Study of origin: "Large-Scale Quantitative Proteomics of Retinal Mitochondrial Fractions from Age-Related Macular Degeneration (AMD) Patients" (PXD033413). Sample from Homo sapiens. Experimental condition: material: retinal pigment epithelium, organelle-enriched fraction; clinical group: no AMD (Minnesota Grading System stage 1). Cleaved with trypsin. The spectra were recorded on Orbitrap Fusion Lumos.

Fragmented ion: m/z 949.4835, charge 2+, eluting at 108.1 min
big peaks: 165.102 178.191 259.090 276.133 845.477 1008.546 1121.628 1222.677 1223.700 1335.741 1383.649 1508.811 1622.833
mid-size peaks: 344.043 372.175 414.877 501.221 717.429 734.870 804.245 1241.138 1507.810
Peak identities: y6 (717.429), y7 +Q (845.477), y8 +Y (1008.546), y9 +L (1121.628), y10 +T (1222.677), y13 +GDL (1507.810), y14 +D (1622.833), b2 +FQ (276.133), y13 iso1 (1508.811)
Peptide call: FQDGDLTLYQSNTILR[+14.0157]
P(correct): 0.80
Also possible: something else (0.20)